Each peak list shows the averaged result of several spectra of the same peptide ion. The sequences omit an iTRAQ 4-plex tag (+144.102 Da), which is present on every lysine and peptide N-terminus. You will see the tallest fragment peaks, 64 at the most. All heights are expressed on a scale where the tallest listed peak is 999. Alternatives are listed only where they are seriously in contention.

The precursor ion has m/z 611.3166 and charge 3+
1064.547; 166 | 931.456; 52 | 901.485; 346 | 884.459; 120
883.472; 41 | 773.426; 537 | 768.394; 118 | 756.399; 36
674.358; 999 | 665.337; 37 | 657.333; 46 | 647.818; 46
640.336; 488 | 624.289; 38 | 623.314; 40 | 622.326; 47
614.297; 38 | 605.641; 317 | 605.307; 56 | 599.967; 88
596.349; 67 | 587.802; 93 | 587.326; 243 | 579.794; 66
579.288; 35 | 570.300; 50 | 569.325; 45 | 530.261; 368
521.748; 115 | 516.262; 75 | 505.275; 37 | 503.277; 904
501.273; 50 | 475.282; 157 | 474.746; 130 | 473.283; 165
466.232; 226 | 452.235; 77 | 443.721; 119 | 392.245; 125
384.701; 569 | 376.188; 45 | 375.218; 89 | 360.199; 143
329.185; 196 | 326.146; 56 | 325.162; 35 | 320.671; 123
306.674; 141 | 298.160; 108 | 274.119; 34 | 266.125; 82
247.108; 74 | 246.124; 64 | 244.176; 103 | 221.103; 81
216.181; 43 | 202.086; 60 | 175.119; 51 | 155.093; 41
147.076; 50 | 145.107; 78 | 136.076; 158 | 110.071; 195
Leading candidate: VMQHQYQVSNLGQR
Match confidence: 99%
Close rivals: none in contention
PTMs: only the fixed ones; Calculated monoisotopic mass: 1830.9281 Da; Matched intensity: 80%; Bond coverage: 12 of 13; Order not shown by the fragments: G12-Q13
Fragment annotation:
1064.547; 166 [y9] | 931.456; 52 [b6] | 901.485; 346 [y8] | 884.459; 120 [y8-NH3]
883.472; 41 [y8-H2O] | 773.426; 537 [y7] | 768.394; 118 [b5] | 756.399; 36 [y7-NH3]
674.358; 999 [y6] | 665.337; 37 [y11^2] | 657.333; 46 [y6-NH3] | 647.818; 46 [unassigned]
640.336; 488 [b4] | 624.289; 38 [unassigned] | 623.314; 40 [b9^2] | 622.326; 47 [b4-H2O]
614.297; 38 [unassigned] | 605.641; 317 [p-NH3^3] | 605.307; 56 [p-H2O^3] | 599.967; 88 [unassigned]
596.349; 67 [unassigned] | 587.802; 93 [y10-H2O^2] | 587.326; 243 [y5] | 579.794; 66 [b8^2]
579.288; 35 [unassigned] | 570.300; 50 [y5-NH3] | 569.325; 45 [unassigned] | 530.261; 368 [b7^2]
521.748; 115 [b7-NH3^2] | 516.262; 75 [unassigned] | 505.275; 37 [unassigned] | 503.277; 904 [b3]
501.273; 50 [unassigned] | 475.282; 157 [a3] | 474.746; 130 [unassigned] | 473.283; 165 [y4]
466.232; 226 [b6^2] | 452.235; 77 [unassigned] | 443.721; 119 [unassigned] | 392.245; 125 [unassigned]
384.701; 569 [b5^2] | 376.188; 45 [b5-NH3^2] | 375.218; 89 [b2] | 360.199; 143 [y3]
329.185; 196 [unassigned] | 326.146; 56 [unassigned] | 325.162; 35 [unassigned] | 320.671; 123 [b4^2]
306.674; 141 [unassigned] | 298.160; 108 [unassigned] | 274.119; 34 [unassigned] | 266.125; 82 [internal-QH]
247.108; 74 [unassigned] | 246.124; 64 [unassigned] | 244.176; 103 [b1] | 221.103; 81 [unassigned]
216.181; 43 [a1] | 202.086; 60 [internal-SN] | 175.119; 51 [y1] | 155.093; 41 [unassigned]
147.076; 50 [unassigned] | 145.107; 78 [intact tag] | 136.076; 158 [imm Y] | 110.071; 195 [imm H]

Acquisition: The sample derives from Plasmodium falciparum. Fragment ions were generated by HCD.